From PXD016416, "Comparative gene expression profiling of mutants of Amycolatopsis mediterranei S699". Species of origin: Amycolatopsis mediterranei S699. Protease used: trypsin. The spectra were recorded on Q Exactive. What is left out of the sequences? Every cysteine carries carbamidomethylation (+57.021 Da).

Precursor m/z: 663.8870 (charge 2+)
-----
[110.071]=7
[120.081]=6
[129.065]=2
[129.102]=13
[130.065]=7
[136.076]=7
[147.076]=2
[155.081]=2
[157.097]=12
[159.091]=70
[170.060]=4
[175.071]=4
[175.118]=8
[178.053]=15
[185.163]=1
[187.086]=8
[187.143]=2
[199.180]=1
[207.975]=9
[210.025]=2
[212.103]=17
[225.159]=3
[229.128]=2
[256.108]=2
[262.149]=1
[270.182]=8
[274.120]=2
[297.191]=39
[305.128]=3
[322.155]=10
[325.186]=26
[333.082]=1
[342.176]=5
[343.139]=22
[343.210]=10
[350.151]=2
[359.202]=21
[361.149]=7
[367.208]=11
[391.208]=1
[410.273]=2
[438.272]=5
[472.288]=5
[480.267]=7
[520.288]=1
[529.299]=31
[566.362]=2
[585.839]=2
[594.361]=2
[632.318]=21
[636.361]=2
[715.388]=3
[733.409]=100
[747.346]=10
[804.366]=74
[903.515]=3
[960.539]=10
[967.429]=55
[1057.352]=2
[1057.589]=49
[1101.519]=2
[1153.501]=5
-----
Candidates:
1. GVLPGGIPGVHPAR - 0.99
Molecular formula: C60H99N19O15; Protein: Alanine dehydrogenase (RAM_40805, A0A9R0P5D0); Organism: Amycolatopsis mediterranei; Measured neutral mass: 1325.759 Da; Residues whose order the peaks leave open: G1-V2, G6-I7, G9-V10, P12-A13
Ion assignments: 733.41 (y7+), 1057.59 (y11+), 529.30 (y11++), 325.19 (internal-LPGG), 212.10 (internal-PGG), 129.10 (a2+), 157.10 (b2+), 367.21 (y7++), 343.21 (y3+), 960.54 (y10+), 175.12 (y1+), 270.18 (b3+), 110.07 (immonium H), 480.27 (y4+), 903.52 (y9+), 585.84 (y12++), 636.36 (y6+), 594.36 (b7+), 566.36 (a7+), 229.13 (y2-NH3+), 391.21 (internal-PGVH)